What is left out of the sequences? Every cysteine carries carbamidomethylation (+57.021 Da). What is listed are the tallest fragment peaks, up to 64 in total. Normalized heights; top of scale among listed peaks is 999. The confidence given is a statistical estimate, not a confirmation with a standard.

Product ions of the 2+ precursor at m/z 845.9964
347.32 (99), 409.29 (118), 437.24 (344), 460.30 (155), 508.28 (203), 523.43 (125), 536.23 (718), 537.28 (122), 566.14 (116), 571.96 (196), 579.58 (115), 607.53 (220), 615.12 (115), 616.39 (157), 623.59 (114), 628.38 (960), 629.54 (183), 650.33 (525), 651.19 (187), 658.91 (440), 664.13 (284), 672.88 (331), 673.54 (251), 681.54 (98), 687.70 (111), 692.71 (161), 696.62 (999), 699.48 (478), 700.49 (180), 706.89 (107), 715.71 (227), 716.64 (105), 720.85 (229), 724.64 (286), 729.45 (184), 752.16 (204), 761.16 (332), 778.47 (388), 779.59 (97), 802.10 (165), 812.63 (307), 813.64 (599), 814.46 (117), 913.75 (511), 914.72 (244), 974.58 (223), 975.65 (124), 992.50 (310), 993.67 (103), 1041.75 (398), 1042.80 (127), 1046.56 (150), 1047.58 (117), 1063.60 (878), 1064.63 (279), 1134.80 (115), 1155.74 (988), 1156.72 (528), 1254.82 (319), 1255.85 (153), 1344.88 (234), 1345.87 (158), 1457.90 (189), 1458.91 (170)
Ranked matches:
- AVEHVNKTIAPALISK (99%)
Chemical formula: C76H131N21O22
Precursor mass error: +0.3 ppm
Intensity explained: 75%
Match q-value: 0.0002
Order taken from the database: A1-V2, P11-A12, S15-K16
Explained peaks:
- y13++, 696.62
- y11, 1155.74
- y6, 628.38
- b10, 1063.60
- b5, 536.23
- y11 13C, 1156.72
- b6, 650.33
- y9, 913.75
- y7, 699.48
- y10, 1041.75
- b7, 778.47
- b4, 437.24
- y14++, 761.16
- b13++, 672.88
- y12, 1254.82
- b9, 992.50
- y8, 812.63
- b10 13C, 1064.63
- y9 13C, 914.72
- b13, 1344.88
- b9-H2O, 974.58
- a5, 508.28
- b14, 1457.90
- b6 13C, 651.19
- b14++, 729.45
- y6 13C, 629.54
- y7 13C, 700.49
- b14 13C, 1458.91
- b13 13C, 1345.87
- b12++, 616.39
- y4, 460.30
- y12 13C, 1255.85
- b10-NH3, 1046.56
- y10 13C, 1042.80
- b9-H2O 13C, 975.65
- b5 13C, 537.28
- a4, 409.29
- b10-NH3 13C, 1047.58
- b9 13C, 993.67
- y3, 347.32
- y7-H2O, 681.54
- b7 13C, 779.59

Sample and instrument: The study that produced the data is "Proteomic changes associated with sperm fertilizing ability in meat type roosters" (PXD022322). In terms of species, the sample is from Gallus gallus. Recorded for this sample: material: spermatozoa. The protease here was trypsin. Instrument for these spectra: LTQ Orbitrap Velos. Fragment m/z values are accurate only to about 0.5.